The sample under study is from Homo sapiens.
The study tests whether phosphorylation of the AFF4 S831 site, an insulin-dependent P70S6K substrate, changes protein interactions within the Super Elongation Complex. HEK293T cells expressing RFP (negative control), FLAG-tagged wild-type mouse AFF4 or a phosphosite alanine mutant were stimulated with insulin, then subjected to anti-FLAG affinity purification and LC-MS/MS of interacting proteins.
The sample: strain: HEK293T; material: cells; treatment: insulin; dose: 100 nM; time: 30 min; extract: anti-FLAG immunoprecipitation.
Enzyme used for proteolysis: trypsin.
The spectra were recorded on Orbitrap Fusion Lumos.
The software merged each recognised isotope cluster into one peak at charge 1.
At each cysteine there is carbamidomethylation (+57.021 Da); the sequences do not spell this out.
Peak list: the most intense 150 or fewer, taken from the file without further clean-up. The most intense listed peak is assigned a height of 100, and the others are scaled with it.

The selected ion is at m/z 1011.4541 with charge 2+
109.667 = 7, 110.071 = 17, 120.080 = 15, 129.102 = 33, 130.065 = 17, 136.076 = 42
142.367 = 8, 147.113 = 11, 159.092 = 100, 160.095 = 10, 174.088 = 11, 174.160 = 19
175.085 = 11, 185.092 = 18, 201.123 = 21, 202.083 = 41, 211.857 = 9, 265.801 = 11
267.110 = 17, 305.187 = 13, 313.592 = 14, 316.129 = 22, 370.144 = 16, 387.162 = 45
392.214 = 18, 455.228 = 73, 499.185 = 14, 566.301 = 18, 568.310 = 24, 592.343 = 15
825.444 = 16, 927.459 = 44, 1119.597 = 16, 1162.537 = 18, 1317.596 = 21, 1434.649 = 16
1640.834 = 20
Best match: SNWEAGNTFTCSVLHEGL
How sure: 0.80
Next best: something unlisted - 0.20
Observed mass: 2020.894 Da
Annotated peaks: 110.071 imm. H, 120.080 imm. F, 159.092 imm. W, 160.095 imm. W M+1, 174.088 a2, 202.083 b2, 267.110 internal HE, 316.129 internal WE, 370.144 b3-H2O, 455.228 y4, 499.185 b4-H2O, 568.310 y5, 1162.537 y10, 1434.649 y13